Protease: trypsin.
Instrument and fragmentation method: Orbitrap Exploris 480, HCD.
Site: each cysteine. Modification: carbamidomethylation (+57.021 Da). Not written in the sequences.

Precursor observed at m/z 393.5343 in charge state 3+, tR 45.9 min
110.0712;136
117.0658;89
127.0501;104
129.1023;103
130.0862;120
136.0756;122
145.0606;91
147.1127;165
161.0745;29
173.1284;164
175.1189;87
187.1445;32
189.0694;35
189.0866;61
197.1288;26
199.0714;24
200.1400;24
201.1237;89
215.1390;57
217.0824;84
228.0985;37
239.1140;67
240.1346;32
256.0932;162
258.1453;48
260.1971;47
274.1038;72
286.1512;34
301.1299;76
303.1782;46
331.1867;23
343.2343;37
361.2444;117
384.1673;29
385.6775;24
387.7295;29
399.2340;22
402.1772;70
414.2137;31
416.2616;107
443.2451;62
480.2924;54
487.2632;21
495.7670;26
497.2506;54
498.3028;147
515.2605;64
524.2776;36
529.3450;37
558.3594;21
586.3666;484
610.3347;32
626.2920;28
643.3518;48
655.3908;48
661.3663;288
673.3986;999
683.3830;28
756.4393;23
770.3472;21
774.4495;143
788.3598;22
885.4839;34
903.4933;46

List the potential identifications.
MGSEIYHTLK
Match confidence: 0.99

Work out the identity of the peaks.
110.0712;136 imm H
117.0658;89 none
127.0501;104 none
129.1023;103 y1-H2O+
130.0862;120 y1-NH3+
136.0756;122 imm Y
145.0606;91 none
147.1127;165 y1+
161.0745;29 a2+
173.1284;164 none
175.1189;87 none
187.1445;32 none
189.0694;35 b2+
189.0866;61 none
197.1288;26 none
199.0714;24 none
200.1400;24 none
201.1237;89 none
215.1390;57 none
217.0824;84 none
228.0985;37 none
239.1140;67 none
240.1346;32 none
256.0932;162 internal-GSE-H2O
258.1453;48 none
260.1971;47 y2+
274.1038;72 internal-GSE
286.1512;34 none
301.1299;76 none
303.1782;46 none
331.1867;23 y5++
343.2343;37 y3-H2O+
361.2444;117 y3+
384.1673;29 internal-YHT-H2O
385.6775;24 none
387.7295;29 y6++
399.2340;22 none
402.1772;70 internal-YHT
414.2137;31 internal-IYH
416.2616;107 none
443.2451;62 y7-H2O++
480.2924;54 y4-H2O+
487.2632;21 none
495.7670;26 y8++
497.2506;54 none
498.3028;147 y4+
515.2605;64 internal-IYHT
524.2776;36 y9++
529.3450;37 none
558.3594;21 none
586.3666;484 none
610.3347;32 none
626.2920;28 none
643.3518;48 y5-H2O+
655.3908;48 none
661.3663;288 y5+
673.3986;999 none
683.3830;28 none
756.4393;23 y6-H2O+
770.3472;21 none
774.4495;143 y6+
788.3598;22 none
885.4839;34 y7-H2O+
903.4933;46 y7+